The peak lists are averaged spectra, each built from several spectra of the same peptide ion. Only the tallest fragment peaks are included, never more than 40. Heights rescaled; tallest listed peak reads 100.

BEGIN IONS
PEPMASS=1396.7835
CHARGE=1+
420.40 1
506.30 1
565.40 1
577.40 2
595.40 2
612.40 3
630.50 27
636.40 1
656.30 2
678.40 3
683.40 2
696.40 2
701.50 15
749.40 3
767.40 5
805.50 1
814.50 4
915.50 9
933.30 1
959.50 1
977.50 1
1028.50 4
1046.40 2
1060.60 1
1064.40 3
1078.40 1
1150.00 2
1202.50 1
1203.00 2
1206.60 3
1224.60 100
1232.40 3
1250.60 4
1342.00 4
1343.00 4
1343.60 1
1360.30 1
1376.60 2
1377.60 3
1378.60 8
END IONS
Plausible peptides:
1) GDPVITIAPLSWK | 0.99
Formula: C66H105N15O18
Theoretical neutral mass: 1395.7762 Da
Bond coverage: 6 of 12
Order not fixed by the main ion series: G1-D2, P3-V4, P9-K13
What each peak is: [(630.50, "y5"), (701.50, "y6"), (814.50, "y7"), (915.50, "y8"), (1028.50, "y9"), (1224.60, "y11"), (767.40, "b8"), (678.40, "b7-H2O"), (749.40, "b8-H2O"), (1378.60, "precursor-H2O")]

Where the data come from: Sample: Escherichia coli. MS/MS fragmentation: CID. MS2 resolution: low (0.5 m/z tolerance).